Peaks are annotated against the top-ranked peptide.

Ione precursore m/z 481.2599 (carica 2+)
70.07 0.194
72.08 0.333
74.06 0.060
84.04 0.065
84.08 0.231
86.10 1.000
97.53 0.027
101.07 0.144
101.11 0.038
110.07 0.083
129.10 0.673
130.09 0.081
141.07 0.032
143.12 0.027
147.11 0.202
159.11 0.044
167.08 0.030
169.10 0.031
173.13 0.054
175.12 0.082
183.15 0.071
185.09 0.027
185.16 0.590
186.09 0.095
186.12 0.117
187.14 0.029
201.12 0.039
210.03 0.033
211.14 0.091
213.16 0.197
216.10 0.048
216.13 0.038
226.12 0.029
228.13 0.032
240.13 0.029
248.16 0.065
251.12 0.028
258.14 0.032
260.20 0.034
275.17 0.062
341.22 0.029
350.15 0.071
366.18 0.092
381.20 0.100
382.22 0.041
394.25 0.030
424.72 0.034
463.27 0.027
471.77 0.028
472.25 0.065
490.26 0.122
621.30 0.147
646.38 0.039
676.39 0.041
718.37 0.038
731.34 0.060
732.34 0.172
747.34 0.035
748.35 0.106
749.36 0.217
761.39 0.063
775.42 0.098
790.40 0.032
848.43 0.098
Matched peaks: 72.08 immonium V | 84.04 immonium Q-NH3 | 84.08 immonium K-NH3 | 86.10 immonium L/I | 101.07 immonium Q | 101.11 immonium K | 129.10 y1-H2O | 130.09 y1-NH3 | 147.11 y1 | 185.16 a2 | 213.16 b2 | 216.10 int(SQ) | 228.13 int(VQ) | 258.14 y2-NH3 | 275.17 y2 | 341.22 b3 | 366.18 y6-H2O^2 | 424.72 y7^2 | 472.25 b4 | 490.26 y4 | 621.30 y5 | 731.34 y6-H2O | 732.34 y6-NH3 | 749.36 y6 | 848.43 y7
First choice: IVQMSQQK, probability 99%
Calculated monoisotopic mass: 960.5063 Da | Error: -1.0 ppm | Cleavages seen: 6 of 7 | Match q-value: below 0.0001 | Precursor neutral mass: 960.505 Da | Order not fixed by the main ion series: S5-Q6

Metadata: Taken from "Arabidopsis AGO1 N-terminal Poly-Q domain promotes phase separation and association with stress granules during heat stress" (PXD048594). Sample: Arabidopsis thaliana. GFP-AGO1 was immunoprecipitated from Arabidopsis seedlings after 1 h heat stress at 37°C and its interacting proteins were identified by mass spectrometry. Enrichment was measured against Col-0 and GFP-only control IPs. Experimental condition: material: seedlings, GFP immunoprecipitate. The proteins had been digested by trypsin. The mass spectrometer used for acquisition was Q Exactive Plus.